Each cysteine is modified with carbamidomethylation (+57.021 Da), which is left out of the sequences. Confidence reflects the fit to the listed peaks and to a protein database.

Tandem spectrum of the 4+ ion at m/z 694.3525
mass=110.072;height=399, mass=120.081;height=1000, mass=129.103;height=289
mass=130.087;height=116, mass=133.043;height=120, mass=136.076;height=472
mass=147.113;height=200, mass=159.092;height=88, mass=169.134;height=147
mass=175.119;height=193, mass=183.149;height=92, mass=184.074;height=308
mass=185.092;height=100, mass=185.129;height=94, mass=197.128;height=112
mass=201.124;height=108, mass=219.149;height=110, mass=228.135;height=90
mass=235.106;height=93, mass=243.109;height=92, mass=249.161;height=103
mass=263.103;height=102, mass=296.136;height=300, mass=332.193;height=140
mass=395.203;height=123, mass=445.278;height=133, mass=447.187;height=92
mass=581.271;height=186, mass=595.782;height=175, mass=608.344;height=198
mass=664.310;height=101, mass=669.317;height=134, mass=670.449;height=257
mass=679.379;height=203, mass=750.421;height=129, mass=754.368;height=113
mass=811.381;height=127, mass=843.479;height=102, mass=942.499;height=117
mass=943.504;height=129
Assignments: 147.113 -> y1 | 332.193 -> y3 | 445.278 -> y4 | 608.344 -> y5 | 679.379 -> y6 | 750.421 -> y7 | 296.136 -> b3 | 395.203 -> b4 | 581.271 -> b6 | 595.782 -> b11^2 | 669.317 -> b12^2 | 754.368 -> b14^2 | 129.103 -> y1-H2O | 130.087 -> y1-NH3 | 201.124 -> y2-NH3 | 185.092 -> PS internal | 228.135 -> LN internal | 235.106 -> SF internal | 263.103 -> DF internal | 447.187 -> PSFD internal | 110.072 -> H immonium | 120.081 -> F immonium | 136.076 -> Y immonium
Peptide: SAHVADPFLHDFLGPSFDAAAYLNAK, probability 90%
PTMs: none; Chemical formula: C129H184N32O37; Error: +11.1 ppm; Source protein: Uncharacterized protein (NCU01805, Q1K543); Observed mass: 2773.381 Da

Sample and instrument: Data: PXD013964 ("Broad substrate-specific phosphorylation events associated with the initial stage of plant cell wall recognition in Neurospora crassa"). The sample analysed here came from Neurospora crassa. Experimental condition: strain: FGSC 2489; genotype: wild type; medium: Vogel's salts, pre-grown on 2% sucrose; treatment: D-galacturonic acid + L-rhamnose; dose: 1 mM each; time: 2 minute. Proteins were digested with trypsin. Spectra from Q Exactive.